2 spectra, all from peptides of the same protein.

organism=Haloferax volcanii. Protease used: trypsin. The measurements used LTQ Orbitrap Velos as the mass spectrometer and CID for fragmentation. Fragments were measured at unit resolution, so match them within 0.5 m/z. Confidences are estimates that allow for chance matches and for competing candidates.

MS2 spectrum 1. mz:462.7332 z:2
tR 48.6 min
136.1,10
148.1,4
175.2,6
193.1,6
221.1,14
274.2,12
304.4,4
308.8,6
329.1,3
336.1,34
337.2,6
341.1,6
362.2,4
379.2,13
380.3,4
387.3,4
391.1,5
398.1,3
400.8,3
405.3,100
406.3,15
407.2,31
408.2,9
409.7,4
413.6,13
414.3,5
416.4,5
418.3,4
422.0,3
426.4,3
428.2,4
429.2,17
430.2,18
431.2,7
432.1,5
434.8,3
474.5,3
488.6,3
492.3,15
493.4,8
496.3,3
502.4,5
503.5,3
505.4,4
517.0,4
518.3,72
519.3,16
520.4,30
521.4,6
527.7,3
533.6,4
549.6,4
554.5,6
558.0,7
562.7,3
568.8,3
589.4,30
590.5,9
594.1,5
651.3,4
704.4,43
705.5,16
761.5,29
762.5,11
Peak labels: 175.2 -> y(1)+ +R | 274.2 -> y(2)+ +V | 405.3 -> y(3)+ +M | 518.3 -> y(4)+ +I | 589.4 -> y(5)+ +A | 704.4 -> y(6)+ +D | 761.5 -> y(7)+ +G | 221.1 -> b(2)+ +YG | 336.1 -> b(3)+ +D | 407.2 -> b(4)+ +A | 520.4 -> b(5)+ +I | 651.3 -> b(6)+ +M | 387.3 -> y(3)-H2O+ | 193.1 -> a(2)+ | 379.2 -> a(4)+ | 406.3 -> y(3)+ iso1 | 408.2 -> b(4)+ iso1 | 519.3 -> y(4)+ iso1 | 521.4 -> b(5)+ iso1 | 590.5 -> y(5)+ iso1 | 705.5 -> y(6)+ iso1 | 762.5 -> y(7)+ iso1
Shortlist:
* YGDAIMVR | firm, 99%

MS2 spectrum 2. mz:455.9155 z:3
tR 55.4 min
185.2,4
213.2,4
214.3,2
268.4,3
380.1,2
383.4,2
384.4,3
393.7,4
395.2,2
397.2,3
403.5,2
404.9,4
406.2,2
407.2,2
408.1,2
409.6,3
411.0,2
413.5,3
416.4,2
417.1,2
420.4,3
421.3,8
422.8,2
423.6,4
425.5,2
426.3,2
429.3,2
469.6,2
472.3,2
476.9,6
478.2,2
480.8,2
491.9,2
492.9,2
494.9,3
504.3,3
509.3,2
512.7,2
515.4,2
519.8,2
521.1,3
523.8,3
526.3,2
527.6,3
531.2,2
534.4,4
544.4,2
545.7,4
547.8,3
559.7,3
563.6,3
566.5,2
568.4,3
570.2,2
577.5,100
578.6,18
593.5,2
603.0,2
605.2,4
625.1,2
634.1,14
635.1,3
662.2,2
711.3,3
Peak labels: 421.3 -> y(3)+ +M[Oxidation]VR | 534.4 -> y(4)+ +I | 577.5 -> y(10)++ | 634.1 -> y(11)++ +L | 213.2 -> b(2)+ +VL | 185.2 -> a(2)+
Shortlist:
* VLGRYGDAIM[Oxidation]VR | firm, 99%

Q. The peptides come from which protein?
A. Ornithine carbamoyltransferase (argF, A0A8T5C211).

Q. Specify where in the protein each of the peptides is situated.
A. VLGRYGDAIMVR (90-101), YGDAIMVR (94-101).

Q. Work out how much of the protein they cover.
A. 12 of 299 residues, which is 4%.